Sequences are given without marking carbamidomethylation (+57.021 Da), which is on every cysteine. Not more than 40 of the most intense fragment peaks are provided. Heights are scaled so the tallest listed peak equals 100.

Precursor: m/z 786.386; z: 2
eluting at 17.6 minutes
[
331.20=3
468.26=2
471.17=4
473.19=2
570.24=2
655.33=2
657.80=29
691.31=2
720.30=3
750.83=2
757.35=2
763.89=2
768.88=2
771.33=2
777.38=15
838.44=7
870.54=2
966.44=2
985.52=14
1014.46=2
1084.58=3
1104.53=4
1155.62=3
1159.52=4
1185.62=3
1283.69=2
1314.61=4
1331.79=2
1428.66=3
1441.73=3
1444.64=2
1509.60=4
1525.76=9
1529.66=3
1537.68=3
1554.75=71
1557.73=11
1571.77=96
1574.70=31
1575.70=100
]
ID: QCQAVFGDVVHPSK, probability 0.90
Elemental formula: C68H106N20O21S
Backbone bonds with an ion: 7 of 13
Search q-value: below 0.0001
Precursor neutral mass: 1570.757 Da
Residues the ladder does not order: Q1-C2, G7-V10, P12-K14
Marked peaks:
- 1571.77: parent
- 777.38: parent-H2O^2
- 985.52: y9
- 838.44: y8
- 471.17: b4-NH3
- 1104.53: b10
- 331.20: y3
- 1084.58: y10
- 1155.62: y11
- 1283.69: y12
- 570.24: b5-NH3
- 468.26: y4

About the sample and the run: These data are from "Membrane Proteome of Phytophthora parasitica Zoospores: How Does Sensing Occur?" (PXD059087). The sample analysed here came from Phytophthora nicotianae. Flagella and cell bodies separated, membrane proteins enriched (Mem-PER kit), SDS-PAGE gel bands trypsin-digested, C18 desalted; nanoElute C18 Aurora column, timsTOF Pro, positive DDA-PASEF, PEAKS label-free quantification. Sample conditions: material: zoospore flagella membrane fraction; time: zoospore stage; medium: V8 liquid medium, then 2% water agar for 7 days, zoospores released in water; extract: membrane-enriched (Mem-PER), SDS-PAGE gel band in-gel tryptic digest. The digest was prepared with trypsin. Measured on timsTOF Pro.